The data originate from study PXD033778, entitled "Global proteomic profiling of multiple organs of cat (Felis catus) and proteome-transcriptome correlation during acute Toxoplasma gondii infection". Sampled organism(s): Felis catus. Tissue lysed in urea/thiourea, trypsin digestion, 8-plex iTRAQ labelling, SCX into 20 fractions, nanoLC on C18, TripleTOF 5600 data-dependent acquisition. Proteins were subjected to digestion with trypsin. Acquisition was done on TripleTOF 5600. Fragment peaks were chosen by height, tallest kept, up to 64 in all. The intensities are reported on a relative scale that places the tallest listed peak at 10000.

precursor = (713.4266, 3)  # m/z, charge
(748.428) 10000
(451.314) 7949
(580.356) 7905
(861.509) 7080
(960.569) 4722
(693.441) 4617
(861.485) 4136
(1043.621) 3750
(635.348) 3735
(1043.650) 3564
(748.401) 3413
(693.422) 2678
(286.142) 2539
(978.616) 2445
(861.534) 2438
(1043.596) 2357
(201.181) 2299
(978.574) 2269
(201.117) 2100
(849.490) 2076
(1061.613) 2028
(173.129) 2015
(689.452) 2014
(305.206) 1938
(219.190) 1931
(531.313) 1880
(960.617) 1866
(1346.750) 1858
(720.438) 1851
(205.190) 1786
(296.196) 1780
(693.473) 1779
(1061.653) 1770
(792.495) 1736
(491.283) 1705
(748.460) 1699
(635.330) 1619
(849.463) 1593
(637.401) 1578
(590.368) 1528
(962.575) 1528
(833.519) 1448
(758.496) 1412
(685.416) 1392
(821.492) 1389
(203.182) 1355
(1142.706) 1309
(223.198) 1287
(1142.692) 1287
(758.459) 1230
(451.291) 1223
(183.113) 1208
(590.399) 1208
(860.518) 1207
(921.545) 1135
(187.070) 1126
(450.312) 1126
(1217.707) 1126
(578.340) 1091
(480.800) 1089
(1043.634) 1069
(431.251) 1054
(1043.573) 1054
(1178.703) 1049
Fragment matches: 451.314 -> y1 +K(itraq8) | 580.356 -> y2 +E | 693.441 -> y3 +L | 792.495 -> y4 +V | 921.545 -> y5 +E | 978.574 -> y6 +G | 1178.703 -> y8 +TV | 491.283 -> b1 +(itraq8)-W | 635.348 -> b3 +SG | 748.428 -> b4 +L | 861.509 -> b5 +L | 960.569 -> b6 +V | 1061.613 -> b7 +T | 1217.707 -> b9 +VG | 1346.750 -> b10 +E | 1043.621 -> b7-18 | 1142.692 -> b8-18 | 187.070 -> internal GE
Candidates:
1) (itraq8)-WSGLLVTVGEVLEK(itraq8) | 0.99
Modifications: an iTRAQ 8-plex tag on the N-terminus and an iTRAQ 8-plex tag on K14 | Chemical formula: C85[13C]14H164N22[15N]2O27 | Error: -1.3 ppm | Share of listed intensity explained: 44% | Bonds covered: 12 of 13 | Protein match: Non-canonical purine NTP phosphatase/PRRC1 domain-containing protein (PRRC1, A0ABI7YVQ3) | Position in protein: 387-400 | Taxon: Felis catus | Observed mass: 2137.258 Da | Stretches of unproven order: S2-G3